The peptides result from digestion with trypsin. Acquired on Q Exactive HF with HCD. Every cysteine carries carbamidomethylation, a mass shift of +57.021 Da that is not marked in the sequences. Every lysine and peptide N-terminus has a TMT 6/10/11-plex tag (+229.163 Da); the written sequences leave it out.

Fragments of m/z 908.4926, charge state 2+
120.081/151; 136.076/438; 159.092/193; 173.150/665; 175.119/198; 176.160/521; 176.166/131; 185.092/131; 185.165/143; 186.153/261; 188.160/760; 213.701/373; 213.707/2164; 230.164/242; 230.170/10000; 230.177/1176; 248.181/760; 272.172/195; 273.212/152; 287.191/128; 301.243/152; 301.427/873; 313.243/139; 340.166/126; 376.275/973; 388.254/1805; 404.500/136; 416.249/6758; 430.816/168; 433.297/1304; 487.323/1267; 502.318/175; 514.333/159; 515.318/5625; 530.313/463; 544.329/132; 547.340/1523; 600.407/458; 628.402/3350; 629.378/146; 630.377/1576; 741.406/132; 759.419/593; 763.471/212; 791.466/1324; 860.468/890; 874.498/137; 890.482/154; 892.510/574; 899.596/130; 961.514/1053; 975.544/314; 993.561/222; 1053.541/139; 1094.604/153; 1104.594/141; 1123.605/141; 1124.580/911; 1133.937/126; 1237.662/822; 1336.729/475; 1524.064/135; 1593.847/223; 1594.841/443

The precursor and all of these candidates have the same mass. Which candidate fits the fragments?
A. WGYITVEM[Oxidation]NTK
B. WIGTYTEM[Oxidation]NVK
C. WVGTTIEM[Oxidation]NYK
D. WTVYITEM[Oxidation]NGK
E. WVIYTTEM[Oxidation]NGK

Which one? E, WVIYTTEM[Oxidation]NGK. b and y ions matched in the spectrum: 2 for A, 2 for B, 3 for C, 6 for D and 9 for E.

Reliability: firm
Explained peaks:
ion	m/z
imm Y	136.076
imm W	159.092
whole tag	230.170
y1	376.275
a1	388.254
b1	416.249
y2	433.297
a2	487.323
b2	515.318
y3-NH3	530.313
y3	547.340
a3	600.407
b3	628.402
y4-CH4SO	630.377
y5-CH4SO	759.419
a4	763.471
b4	791.466
y6-CH4SO	860.468
b5-H2O	874.498
b5	892.510
y7-CH4SO	961.514
b6-H2O	975.544
b6	993.561
b7-H2O	1104.594
y8-CH4SO	1124.580
y9-CH4SO	1237.662
y10-CH4SO	1336.729